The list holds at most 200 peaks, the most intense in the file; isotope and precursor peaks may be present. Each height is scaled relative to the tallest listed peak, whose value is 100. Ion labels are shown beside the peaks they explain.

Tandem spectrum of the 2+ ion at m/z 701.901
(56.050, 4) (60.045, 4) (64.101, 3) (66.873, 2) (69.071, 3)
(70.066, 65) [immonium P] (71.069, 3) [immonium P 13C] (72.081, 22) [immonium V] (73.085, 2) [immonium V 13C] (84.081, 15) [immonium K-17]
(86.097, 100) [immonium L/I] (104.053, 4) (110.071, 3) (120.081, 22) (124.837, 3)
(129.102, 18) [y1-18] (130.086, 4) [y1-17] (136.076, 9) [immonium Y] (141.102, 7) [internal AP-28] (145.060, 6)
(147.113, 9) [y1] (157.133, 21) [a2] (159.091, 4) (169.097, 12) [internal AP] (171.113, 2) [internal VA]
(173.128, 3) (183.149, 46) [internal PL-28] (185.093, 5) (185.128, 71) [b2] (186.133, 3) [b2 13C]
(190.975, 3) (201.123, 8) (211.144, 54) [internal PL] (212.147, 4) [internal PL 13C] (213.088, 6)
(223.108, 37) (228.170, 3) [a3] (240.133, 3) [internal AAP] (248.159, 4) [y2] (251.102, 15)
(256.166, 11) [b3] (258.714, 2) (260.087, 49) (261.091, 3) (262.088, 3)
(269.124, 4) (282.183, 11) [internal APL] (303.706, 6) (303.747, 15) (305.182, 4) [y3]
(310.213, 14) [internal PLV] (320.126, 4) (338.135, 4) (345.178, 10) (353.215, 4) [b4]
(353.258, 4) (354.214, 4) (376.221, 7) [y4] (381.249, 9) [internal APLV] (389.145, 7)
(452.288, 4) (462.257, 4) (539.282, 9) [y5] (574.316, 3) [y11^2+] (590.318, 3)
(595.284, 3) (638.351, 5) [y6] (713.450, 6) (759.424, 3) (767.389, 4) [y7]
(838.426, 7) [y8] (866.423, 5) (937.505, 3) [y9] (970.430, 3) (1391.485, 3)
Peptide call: IAAPLVAEVYAGTK - confident, 99%
Modified residues: none
Chemical formula: C65H107N15O19
Calculated monoisotopic mass: 1401.7868 Da
Intensity explained: 67%
Cleavages seen: 12 of 13
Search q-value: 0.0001
Measured neutral mass: 1401.787 Da
Order not fixed by the main ion series: I1-A2

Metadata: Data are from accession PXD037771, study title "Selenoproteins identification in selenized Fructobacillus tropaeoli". Organism(s): Fructobacillus tropaeoli. The sample: strain: CRL 2034; material: cell-free extract; medium: MRSf; time: 24 h growth; extract: size-exclusion chromatography selenium peak fraction, trypsin digest. Cleaved with trypsin. The mass spectrometer used was Q Exactive HF, with HCD as the fragmentation method.